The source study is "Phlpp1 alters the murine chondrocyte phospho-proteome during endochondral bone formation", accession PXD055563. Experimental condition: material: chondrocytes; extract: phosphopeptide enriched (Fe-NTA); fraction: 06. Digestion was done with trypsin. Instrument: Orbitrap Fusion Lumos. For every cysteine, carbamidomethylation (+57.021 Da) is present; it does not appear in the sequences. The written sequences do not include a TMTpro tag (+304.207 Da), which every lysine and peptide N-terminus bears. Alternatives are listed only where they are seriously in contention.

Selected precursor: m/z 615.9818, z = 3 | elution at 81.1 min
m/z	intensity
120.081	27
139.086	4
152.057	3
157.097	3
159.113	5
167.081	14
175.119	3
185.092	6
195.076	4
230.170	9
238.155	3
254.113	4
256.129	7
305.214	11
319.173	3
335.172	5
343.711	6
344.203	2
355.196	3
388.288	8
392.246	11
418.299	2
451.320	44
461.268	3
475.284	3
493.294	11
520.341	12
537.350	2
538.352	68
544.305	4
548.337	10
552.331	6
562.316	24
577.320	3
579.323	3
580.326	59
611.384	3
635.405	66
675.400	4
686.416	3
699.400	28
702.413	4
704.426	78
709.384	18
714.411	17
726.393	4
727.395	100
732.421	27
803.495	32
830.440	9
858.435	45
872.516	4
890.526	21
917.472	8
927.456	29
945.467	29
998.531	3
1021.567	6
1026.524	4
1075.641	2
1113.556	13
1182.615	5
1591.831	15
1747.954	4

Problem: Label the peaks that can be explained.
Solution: 451.32 (y(1) +K), 538.35 (y(2) +S), 635.41 (y(3) +P), 392.25 (b(1) +S), 493.29 (b(2) +T), 580.33 (b(3) +S), 727.40 (b(4) +F), 858.44 (b(5) +M), 945.47 (b(6) +S), 520.34 (y(2)-H2O), 704.43 (y(4)-H3PO4), 803.50 (y(5)-H3PO4), 890.53 (y(6)-H3PO4), 1021.57 (y(7)-H3PO4), 475.28 (b(2)-H2O), 562.32 (b(3)-H2O), 709.38 (b(4)-H2O), 927.46 (b(6)-H2O), 1026.52 (b(7)-H2O), 1113.56 (b(8)-H3PO4), 552.33 (a(3)), 699.40 (a(4)), 830.44 (a(5)), 917.47 (a(6)), 157.10 (int(PS-CO)), 167.08 (int(PS-H2O)), 185.09 (int(PS)), 120.08 (immonium F), 305.21 (cleaved tag)

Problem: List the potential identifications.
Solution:
  STSFMSVS[Phospho]PSK (confidence 99%)

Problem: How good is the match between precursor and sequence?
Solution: The m/z should be 615.9820 in theory, so the error is -0.3 ppm.